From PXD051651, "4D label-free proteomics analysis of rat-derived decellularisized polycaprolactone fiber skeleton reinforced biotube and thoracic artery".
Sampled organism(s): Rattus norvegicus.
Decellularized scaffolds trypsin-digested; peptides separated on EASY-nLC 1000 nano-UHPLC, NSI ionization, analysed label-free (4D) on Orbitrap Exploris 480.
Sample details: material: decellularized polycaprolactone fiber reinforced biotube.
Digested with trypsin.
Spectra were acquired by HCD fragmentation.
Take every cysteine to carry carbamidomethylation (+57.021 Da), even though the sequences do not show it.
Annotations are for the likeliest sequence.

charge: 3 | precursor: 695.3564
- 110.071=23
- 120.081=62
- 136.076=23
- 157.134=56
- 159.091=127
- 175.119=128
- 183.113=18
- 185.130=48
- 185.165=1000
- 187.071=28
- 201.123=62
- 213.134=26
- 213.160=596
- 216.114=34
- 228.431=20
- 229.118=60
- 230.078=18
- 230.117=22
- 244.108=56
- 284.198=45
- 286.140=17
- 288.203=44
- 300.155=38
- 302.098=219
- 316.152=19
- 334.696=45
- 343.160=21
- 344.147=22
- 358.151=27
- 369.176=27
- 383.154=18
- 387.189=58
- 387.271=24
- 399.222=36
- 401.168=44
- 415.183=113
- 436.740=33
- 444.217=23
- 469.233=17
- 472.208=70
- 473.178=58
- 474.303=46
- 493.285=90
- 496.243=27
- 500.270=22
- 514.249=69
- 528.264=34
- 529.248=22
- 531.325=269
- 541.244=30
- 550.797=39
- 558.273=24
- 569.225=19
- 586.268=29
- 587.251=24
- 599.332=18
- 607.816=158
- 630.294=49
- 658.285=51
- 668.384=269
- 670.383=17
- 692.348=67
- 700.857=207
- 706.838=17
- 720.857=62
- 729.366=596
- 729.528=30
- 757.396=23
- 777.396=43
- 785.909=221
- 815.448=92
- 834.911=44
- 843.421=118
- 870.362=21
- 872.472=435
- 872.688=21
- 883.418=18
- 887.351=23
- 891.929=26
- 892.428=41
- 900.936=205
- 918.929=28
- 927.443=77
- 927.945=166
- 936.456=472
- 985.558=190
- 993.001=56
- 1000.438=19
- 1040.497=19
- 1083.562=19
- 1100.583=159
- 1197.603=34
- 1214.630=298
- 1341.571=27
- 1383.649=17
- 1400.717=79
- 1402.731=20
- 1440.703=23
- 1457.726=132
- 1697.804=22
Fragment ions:
imm(H): 110.071
imm(F): 120.081
internal LA-CO: 157.134
imm(W): 159.091
y1: 175.119
internal LA: 185.130
a2: 185.165
internal AD: 187.071
internal DL-CO: 201.123
b2: 213.160
internal GW-CO: 216.114
internal DL: 229.118
internal ND: 230.078
internal GW: 244.108
b3: 284.198
internal DLG: 286.140
y2: 288.203
internal LAD: 300.155
internal ADD: 302.098
y6(2+): 334.696
internal NDL: 343.160
internal DDL: 344.147
internal GWN: 358.151
y3: 387.271
b4: 399.222
internal DDLG: 401.168
internal LADD: 415.183
y8(2+): 436.740
internal GWND: 473.178
y4: 474.303
y9(2+): 493.285
b5-H2O: 496.243
b5: 514.249
y5: 531.325
y10(2+): 550.797
y11(2+): 607.816
y6: 668.384
y12-NH3(2+): 692.348
y12(2+): 700.857
y13-NH3(2+): 720.857
y13(2+): 729.366
y14-NH3(2+): 777.396
y14(2+): 785.909
y7: 815.448
y15-NH3(2+): 834.911
y15(2+): 843.421
y8: 872.472
y16-H2O(2+): 891.929
y16-NH3(2+): 892.428
y16(2+): 900.936
y17-H2O(2+): 927.443
y17-NH3(2+): 927.945
y17(2+): 936.456
y9: 985.558
y18(2+): 993.001
y10-NH3: 1083.562
y10: 1100.583
y11-NH3: 1197.603
y11: 1214.630
y12: 1400.717
y13-NH3: 1440.703
y13: 1457.726
b16: 1697.804
ID: VLADDLGWNDLGFHGSVIR
Match confidence: near certain, 99%
Chemical formula: C94H142N26O28
Calculated mass: 2083.0487 Da
Intensity explained: 89%
Bonds covered: 18 of 18
Protein's organism: Rattus norvegicus
Stretches of unproven order: none